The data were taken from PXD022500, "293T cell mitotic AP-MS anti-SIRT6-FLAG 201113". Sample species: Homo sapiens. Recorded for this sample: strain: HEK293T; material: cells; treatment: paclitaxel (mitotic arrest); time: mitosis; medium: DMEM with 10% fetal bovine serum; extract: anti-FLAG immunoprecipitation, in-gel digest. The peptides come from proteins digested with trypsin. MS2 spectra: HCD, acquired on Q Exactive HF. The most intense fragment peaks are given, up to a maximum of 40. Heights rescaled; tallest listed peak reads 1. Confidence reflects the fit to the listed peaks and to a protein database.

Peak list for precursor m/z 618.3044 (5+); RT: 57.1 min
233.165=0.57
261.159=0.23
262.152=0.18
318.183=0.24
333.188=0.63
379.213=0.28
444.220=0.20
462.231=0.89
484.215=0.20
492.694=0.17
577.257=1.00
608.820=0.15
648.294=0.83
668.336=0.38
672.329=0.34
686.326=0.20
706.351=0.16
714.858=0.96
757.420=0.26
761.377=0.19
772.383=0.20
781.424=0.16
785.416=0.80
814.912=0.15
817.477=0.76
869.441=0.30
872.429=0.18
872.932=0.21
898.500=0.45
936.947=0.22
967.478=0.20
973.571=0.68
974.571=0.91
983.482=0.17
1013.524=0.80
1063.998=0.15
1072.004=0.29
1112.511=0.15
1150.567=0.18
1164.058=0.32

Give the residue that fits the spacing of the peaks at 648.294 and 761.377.
The separation is 113.083, consistent with leucine or isoleucine (L/I) at residue mass 113.084.

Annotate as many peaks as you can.
y2 +SR 262.152, y3 +A 333.188, y4 +E 462.231, y5 +D 577.257, y6 +A 648.294, y7 +L 761.377, y11²⁺ 608.820, y13²⁺ +PD 714.858, y15²⁺ +SL 814.912, y16²⁺ +D 872.429, y17²⁺ +E 936.947, b6 672.329, b7 +I 785.416, b8 +L 898.500, b9 +D 1013.524, b18²⁺ 1072.004, b20²⁺ +LA 1164.058, y4-H2O 444.220, y13-NH3²⁺ 706.351, a7 757.420, internal PDRD 484.215, internal PDRDLA 668.336, y16²⁺ isotope 872.932

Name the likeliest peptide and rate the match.
GELRDTILDW(ox)EDSLPDRDLALADEASR [0.90]

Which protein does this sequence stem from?
NAD-dependent protein deacylase sirtuin-6 (SIRT6, Q8N6T7), residues 179 to 205.